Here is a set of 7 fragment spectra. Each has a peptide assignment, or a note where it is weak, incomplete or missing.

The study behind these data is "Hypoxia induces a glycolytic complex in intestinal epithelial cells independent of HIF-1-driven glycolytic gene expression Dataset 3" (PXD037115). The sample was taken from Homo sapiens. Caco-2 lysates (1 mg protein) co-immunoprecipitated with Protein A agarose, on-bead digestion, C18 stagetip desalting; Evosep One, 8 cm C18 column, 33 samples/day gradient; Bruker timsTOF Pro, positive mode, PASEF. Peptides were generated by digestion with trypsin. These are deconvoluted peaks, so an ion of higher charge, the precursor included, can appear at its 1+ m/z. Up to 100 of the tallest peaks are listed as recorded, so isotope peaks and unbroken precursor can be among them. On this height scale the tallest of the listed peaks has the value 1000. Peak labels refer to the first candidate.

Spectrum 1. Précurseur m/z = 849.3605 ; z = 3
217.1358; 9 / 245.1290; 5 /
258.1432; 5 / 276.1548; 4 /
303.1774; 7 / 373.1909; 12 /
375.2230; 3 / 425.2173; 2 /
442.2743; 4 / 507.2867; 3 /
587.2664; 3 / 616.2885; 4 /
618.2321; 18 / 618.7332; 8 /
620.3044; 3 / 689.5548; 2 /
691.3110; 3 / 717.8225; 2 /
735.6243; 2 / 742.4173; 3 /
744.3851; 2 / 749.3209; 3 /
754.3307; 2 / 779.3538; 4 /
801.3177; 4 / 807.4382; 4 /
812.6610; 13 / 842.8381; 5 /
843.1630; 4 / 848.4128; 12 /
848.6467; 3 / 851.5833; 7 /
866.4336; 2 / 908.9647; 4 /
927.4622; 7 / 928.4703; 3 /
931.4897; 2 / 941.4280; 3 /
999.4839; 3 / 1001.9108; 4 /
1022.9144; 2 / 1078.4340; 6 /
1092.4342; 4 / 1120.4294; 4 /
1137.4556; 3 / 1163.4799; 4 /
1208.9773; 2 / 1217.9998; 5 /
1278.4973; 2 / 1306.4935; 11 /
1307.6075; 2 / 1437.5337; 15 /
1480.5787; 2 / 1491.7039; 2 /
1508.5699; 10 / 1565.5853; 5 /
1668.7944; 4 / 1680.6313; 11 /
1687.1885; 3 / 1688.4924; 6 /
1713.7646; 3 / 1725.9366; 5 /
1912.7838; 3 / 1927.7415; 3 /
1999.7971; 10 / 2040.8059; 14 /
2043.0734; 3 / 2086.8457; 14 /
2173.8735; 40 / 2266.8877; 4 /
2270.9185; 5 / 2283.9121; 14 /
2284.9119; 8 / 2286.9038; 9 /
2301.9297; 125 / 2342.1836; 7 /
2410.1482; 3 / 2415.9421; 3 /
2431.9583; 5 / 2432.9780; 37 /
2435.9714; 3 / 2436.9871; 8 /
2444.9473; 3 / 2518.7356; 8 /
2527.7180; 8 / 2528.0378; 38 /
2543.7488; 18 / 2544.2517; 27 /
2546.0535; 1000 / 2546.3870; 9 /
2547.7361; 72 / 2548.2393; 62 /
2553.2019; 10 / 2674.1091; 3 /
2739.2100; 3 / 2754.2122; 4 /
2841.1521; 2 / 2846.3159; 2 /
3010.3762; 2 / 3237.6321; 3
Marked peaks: 276.15 y2, 375.22 y3, 620.30 y5, 866.43 y7, 842.84 y15(2+), 1912.78 y17, 1999.80 y18, 2086.85 y19, 2173.87 y20, 2301.93 y21, 2432.98 y22, 245.13 b2, 373.19 b3, 1306.49 b12, 1437.53 b13, 1508.57 b14, 1565.59 b15, 1680.63 b16, 2040.81 b19, 2270.92 b21, 258.14 y2-H2O, 425.22 y7-NH3(2+), 1078.43 y20-H2O(2+), 2283.91 y21-H2O, 2415.94 y22-NH3, 217.14 a2, 1278.50 a12, 1480.58 a14, 2546.05 precursor, 2284.91 y21-H2O M+1
Sequences that fit:
#1 IMQSSSEVGYDAMAGDFVNMVEK and a potassium ion in place of a proton (+37.956 Da), position not fixed by the fragments	40%

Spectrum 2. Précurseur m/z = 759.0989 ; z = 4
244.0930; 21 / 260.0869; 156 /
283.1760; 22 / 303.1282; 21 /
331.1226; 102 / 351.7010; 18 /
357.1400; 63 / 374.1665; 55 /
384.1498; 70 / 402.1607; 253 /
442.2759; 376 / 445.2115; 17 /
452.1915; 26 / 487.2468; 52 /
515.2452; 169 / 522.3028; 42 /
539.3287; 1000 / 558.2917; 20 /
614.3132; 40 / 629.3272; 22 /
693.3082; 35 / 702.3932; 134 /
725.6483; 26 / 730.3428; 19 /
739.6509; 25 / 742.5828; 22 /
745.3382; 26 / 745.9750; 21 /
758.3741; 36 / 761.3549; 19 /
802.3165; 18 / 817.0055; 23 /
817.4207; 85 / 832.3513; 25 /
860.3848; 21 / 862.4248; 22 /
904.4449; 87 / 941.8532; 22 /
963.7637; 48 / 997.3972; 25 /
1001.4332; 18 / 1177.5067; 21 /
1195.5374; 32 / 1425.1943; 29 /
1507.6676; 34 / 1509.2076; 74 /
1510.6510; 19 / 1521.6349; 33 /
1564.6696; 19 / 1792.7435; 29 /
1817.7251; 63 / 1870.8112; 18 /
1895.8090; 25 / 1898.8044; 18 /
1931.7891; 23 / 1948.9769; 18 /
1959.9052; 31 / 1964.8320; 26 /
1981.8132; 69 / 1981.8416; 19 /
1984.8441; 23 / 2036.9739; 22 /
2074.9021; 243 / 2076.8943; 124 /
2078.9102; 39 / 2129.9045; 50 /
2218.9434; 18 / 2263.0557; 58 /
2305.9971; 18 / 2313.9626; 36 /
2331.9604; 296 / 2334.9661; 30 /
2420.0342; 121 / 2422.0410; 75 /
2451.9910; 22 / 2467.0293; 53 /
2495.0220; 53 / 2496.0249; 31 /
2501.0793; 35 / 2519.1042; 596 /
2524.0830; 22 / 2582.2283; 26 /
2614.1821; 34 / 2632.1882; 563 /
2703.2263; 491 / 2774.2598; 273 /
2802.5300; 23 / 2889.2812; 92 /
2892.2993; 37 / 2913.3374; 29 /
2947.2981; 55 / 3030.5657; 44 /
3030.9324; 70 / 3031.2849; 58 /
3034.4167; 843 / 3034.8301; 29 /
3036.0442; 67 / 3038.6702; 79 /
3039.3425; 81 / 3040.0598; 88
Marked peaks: 442.28 y4, 539.33 y5, 702.39 y6, 351.70 y6(2+), 817.42 y7, 904.44 y8, 2036.97 y18, 2420.03 y21, 2519.10 y22, 2632.19 y23, 2703.23 y24, 2774.26 y25, 2889.28 y26, 963.76 y26(3+), 260.09 b3, 331.12 b4, 402.16 b5, 515.25 b6, 614.31 b7, 997.40 b10, 1507.67 b15, 1895.81 b18, 2129.90 b20, 2331.96 b22, 2495.02 b23, 522.30 y5-NH3, 2501.08 y22-H2O, 2614.18 y23-H2O, 384.15 b5-H2O, 745.34 b15-H2O(2+), 1964.83 b19-H2O, 2313.96 b22-H2O, 303.13 a4, 374.17 a5, 487.25 a6, 2467.03 a23, 244.09 GDA internal, 283.18 PGK internal, 2496.02 b23 M+1
Sequences that fit:
#1 SGDAAIVDMVPGKPMC[+57.0215]VESFSDYPPLGR with a potassium ion in place of a proton (+37.956 Da); the site is not settled	90%

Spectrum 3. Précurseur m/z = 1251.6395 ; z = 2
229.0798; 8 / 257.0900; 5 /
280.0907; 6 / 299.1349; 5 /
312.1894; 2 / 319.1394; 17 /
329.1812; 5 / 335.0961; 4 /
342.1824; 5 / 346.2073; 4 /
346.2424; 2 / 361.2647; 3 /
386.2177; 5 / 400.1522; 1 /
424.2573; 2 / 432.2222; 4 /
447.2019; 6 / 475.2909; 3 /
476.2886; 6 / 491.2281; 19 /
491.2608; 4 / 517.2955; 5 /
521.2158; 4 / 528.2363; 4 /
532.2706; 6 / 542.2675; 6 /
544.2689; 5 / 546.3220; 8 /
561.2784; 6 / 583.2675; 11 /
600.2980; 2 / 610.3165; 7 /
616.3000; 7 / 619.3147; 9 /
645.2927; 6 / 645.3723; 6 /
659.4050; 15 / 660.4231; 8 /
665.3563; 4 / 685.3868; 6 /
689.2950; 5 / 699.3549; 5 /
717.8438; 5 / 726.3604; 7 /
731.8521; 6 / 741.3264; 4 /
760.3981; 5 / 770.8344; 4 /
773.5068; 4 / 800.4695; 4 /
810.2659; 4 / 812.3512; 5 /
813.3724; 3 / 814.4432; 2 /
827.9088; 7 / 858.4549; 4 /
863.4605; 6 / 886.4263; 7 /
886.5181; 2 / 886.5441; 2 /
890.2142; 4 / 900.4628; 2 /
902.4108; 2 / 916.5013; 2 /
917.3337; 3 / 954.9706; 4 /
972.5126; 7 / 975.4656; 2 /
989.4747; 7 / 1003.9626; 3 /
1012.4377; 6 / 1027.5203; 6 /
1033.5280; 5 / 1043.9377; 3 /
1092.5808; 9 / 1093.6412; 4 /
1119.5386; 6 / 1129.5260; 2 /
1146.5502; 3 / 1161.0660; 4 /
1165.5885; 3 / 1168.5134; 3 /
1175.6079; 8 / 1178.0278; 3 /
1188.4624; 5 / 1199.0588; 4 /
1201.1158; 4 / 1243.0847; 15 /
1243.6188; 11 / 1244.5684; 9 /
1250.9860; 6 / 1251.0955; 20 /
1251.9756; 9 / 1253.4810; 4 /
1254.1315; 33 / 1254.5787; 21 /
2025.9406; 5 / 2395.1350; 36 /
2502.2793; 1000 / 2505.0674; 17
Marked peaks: 346.24 y3, 475.29 y4, 546.32 y5, 659.41 y6, 886.54 y8, 1092.58 y20(2+), 319.14 b3, 432.22 b4, 760.40 b7, 916.50 b8, 1146.55 b10, 1243.62 b11, 1027.52 y19-NH3(2+), 542.27 b5-H2O, 1129.53 b10-NH3, 2502.28 precursor
Sequences that fit:
#1 NGFIQSLK[+27.9949]DDPSQSANLLAEAKK	10%
#2 NGFIQSLKDDPSQS[+27.9949]ANLLAEAKK	10%
#3 NGFIQSLKDDPS[+27.9949]QSANLLAEAKK	10%
#4 NGFIQS[+27.9949]LKDDPSQSANLLAEAKK	5%
The fragments leave the site open.

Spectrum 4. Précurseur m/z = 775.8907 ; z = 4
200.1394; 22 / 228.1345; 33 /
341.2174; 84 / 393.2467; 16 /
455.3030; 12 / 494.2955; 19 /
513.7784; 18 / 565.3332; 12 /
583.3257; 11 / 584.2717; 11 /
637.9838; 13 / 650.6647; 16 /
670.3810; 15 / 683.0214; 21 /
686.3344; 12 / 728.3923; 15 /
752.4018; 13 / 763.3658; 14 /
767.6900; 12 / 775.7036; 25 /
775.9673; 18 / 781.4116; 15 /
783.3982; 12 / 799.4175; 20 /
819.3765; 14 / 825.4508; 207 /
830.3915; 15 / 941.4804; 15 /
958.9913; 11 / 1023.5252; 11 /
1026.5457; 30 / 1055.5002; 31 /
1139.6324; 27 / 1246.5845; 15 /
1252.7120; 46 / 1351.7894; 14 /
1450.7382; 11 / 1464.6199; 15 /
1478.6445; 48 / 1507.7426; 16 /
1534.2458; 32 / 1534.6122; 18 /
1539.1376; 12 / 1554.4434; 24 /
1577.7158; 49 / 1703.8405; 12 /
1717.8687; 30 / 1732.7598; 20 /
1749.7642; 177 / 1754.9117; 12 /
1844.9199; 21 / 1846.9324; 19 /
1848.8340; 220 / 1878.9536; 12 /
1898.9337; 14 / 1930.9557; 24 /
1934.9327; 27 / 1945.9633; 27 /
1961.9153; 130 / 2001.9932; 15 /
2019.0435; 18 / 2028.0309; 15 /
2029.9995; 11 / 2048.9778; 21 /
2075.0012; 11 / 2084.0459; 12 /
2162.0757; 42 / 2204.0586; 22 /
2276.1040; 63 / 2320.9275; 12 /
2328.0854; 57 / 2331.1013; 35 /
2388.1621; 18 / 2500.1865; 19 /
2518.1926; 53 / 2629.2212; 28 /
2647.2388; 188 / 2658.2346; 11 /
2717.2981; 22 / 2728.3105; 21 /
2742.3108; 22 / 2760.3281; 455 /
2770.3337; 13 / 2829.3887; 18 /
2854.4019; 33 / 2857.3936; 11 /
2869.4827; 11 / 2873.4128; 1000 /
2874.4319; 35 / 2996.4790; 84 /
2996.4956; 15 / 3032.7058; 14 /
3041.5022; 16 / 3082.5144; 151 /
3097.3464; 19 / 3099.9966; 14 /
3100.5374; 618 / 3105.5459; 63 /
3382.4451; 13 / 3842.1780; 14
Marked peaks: no assignments
Sequences that fit: no reliable match

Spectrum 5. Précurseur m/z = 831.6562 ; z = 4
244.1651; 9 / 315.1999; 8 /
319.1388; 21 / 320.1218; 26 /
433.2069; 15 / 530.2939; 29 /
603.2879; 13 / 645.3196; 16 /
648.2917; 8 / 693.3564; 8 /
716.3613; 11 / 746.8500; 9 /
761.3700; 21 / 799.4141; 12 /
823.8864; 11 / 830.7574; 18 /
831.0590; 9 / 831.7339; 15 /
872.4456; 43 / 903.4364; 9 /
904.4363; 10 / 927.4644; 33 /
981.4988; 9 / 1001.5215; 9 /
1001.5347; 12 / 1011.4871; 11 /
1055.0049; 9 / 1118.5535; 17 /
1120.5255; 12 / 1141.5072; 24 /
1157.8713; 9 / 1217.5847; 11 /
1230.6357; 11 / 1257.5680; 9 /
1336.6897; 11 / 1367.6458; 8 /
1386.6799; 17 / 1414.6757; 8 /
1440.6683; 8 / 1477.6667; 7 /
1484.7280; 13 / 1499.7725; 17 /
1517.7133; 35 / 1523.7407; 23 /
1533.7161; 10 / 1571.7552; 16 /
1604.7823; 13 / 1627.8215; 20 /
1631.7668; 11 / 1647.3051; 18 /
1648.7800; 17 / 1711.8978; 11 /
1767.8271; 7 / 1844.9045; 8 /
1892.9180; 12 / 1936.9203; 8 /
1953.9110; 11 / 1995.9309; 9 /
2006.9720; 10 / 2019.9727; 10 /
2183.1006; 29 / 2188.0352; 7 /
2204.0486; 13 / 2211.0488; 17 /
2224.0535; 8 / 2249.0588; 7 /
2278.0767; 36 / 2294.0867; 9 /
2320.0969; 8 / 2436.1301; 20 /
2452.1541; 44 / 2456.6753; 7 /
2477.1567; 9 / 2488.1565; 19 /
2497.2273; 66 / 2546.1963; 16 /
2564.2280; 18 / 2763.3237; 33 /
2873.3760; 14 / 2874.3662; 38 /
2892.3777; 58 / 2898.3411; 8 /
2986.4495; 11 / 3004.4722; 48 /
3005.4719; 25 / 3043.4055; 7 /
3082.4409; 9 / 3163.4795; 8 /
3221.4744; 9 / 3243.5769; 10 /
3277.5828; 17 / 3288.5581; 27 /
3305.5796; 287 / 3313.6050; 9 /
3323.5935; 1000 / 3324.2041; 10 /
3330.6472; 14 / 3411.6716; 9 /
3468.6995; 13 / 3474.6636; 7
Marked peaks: 244.17 y2, 315.20 y3, 530.29 y5, 645.32 y6, 872.45 y8, 1011.49 y19(2+), 1055.00 y20(2+), 2436.13 y23, 2564.23 y24, 2892.38 y27, 319.14 b3, 1118.55 b10, 1517.71 b14, 2452.15 b23, 1604.78 y15-NH3, 2188.04 y21-H2O, 2546.20 y24-H2O, 2874.37 y27-H2O, 1571.76 b15-NH3, 1217.58 b23-H2O(2+), 3323.59 precursor
Sequences that fit:
#1 NGFIQSLKDDPSQSANVLGEAQKLNDSQAPK plus an aluminium ion in place of three protons (+23.958 Da), site not determined	40%

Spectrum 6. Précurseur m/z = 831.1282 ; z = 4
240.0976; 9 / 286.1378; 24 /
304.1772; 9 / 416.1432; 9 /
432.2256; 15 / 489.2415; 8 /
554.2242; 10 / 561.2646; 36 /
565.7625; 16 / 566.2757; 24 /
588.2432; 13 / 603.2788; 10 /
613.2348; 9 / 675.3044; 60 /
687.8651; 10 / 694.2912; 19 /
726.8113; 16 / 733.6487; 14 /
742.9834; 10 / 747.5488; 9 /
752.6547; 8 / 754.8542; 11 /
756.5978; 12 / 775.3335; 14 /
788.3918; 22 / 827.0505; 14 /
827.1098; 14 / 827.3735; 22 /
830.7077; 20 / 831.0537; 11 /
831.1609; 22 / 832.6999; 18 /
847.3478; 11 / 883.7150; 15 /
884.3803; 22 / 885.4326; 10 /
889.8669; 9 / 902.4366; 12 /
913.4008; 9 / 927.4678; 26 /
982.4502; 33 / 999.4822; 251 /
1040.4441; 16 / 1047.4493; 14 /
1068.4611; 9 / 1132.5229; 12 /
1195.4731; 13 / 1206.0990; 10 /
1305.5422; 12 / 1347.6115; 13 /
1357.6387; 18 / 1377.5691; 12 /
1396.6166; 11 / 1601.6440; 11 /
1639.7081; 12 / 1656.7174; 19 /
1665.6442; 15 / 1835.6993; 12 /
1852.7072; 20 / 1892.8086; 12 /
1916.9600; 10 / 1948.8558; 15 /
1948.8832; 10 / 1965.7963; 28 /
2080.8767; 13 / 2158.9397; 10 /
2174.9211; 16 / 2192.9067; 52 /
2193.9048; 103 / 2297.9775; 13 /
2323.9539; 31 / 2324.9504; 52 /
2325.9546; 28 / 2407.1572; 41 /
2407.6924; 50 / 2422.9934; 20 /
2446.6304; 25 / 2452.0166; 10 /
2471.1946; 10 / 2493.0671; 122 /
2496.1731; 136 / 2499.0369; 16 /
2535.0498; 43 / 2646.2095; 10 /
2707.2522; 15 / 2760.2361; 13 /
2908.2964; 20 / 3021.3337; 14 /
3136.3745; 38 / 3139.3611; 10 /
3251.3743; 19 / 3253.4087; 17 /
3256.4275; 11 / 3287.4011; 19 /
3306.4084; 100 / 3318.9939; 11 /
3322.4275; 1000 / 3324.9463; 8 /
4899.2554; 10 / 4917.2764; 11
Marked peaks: 432.23 y3, 561.26 y4, 675.30 y5, 788.39 y6, 902.44 y7, 999.48 y8, 2646.21 y21, 2760.24 y22, 3021.33 y24, 1948.86 b16, 982.45 y8-NH3, 2158.94 b18-NH3
Sequences that fit:
#1 ADNNFNKEQQNAFYEILNM[+15.9949]PNLNEEQR, carrying a sodium ion in place of a proton (+21.982 Da) at an undetermined site	40%

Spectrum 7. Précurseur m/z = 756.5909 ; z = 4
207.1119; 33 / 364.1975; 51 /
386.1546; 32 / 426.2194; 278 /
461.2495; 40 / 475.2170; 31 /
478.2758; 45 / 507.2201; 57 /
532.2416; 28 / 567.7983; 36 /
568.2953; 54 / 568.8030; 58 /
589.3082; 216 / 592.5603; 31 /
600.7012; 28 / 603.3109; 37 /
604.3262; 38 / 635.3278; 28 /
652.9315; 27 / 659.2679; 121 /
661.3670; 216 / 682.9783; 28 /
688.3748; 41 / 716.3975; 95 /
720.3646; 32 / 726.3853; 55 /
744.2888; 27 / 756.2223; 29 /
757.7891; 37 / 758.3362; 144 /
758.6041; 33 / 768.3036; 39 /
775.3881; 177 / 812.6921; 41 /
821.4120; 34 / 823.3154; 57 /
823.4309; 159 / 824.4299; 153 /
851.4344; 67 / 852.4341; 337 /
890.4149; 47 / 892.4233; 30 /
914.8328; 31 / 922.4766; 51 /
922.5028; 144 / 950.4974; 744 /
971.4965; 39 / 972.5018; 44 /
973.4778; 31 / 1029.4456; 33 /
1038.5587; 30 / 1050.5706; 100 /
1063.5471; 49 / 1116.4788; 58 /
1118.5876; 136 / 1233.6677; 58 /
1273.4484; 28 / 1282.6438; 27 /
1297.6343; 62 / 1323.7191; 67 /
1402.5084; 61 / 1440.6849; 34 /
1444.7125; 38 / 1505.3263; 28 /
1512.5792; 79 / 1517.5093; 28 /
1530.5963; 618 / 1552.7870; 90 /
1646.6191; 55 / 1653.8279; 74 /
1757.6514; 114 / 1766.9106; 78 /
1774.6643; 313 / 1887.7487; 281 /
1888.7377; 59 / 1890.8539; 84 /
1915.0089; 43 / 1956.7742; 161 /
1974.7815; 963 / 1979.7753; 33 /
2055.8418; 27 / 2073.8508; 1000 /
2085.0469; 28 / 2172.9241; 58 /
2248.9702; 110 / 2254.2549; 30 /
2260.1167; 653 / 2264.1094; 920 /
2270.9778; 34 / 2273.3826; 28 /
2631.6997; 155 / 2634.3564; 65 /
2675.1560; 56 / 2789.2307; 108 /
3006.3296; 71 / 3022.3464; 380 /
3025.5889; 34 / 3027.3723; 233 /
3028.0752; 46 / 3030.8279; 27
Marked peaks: 461.25 y3, 589.31 y5, 775.39 y6, 890.41 y7, 1530.60 y12, 823.32 y13(2+), 1774.66 y14, 1887.75 y15, 1974.78 y16, 2073.85 y17, 2172.92 y18, 2789.23 y23, 851.43 b7, 426.22 b7(2+), 950.50 b8, 568.80 b10(2+), 1890.85 b16, 2248.97 b19, 1116.48 y9-NH3, 1512.58 y12-H2O, 1757.65 y14-NH3, 1956.77 y16-H2O, 2055.84 y17-H2O, 1118.59 b10-H2O, 207.11 a2, 823.43 a7, 922.50 a8, 475.22 DYPV internal, 824.43 a7 M+1, 1888.74 y15 M+1
Sequences that fit:
#1 SFIKDYPVVSIEDPFDQDDWGAWQK + a calcium ion in place of two protons (+37.947 Da) (site open)	90%
Species: Homo sapiens